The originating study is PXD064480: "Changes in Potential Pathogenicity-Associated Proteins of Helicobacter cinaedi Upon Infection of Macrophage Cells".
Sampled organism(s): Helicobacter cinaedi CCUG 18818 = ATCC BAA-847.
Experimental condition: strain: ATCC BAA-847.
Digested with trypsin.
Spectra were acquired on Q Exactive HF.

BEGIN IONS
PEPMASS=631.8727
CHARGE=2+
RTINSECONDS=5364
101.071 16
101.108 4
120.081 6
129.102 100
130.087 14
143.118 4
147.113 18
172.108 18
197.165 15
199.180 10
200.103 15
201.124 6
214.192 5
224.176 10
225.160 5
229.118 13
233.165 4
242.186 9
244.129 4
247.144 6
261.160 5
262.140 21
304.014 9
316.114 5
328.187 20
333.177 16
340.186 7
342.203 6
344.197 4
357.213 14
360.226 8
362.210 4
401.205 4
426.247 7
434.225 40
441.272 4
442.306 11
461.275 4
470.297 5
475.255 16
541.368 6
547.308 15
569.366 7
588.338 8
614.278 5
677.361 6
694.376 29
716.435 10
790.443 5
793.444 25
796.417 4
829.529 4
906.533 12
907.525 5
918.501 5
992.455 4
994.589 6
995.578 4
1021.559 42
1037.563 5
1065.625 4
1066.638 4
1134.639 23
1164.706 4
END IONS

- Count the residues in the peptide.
  Its length is 11 residues.

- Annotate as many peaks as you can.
  147.113 (y(1) +K); 262.140 (y(2) +D); 333.177 (y(3) +A); 434.225 (y(4) +T); 547.308 (y(5) +I); 694.376 (y(6) +F); 793.444 (y(7) +V); 906.533 (y(8) +I); 1021.559 (y(9) +D); 1134.639 (y(10) +L); 242.186 (b(2) +KL); 357.213 (b(3) +D); 470.297 (b(4) +I); 569.366 (b(5) +V); 716.435 (b(6) +F); 129.102 (y(1)-H2O); 130.087 (y(1)-NH3); 244.129 (y(2)-H2O); 224.176 (b(2)-H2O); 225.160 (b(2)-NH3); 340.186 (b(3)-NH3); 101.108 (a(1)); 214.192 (a(2)); 442.306 (a(4)); 541.368 (a(5)); 201.124 (int. LD-CO); 229.118 (int. LD); 233.165 (int. FI-CO); 247.144 (int. VF); 261.160 (int. FI); 328.187 (int. DIV); 342.203 (int. LDI); 344.197 (int. FIT-H2O); 360.226 (int. IVF); 362.210 (int. FIT); 401.205 (int. ITAD); 441.272 (int. LDIV); 461.275 (int. VFIT); 475.255 (int. DIVF); 120.081 (Imm-F)

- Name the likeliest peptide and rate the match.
  KLDIVFITADK
Estimated probability: 99%
Other contenders: n/a

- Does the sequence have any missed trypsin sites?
  missed=1; after K1.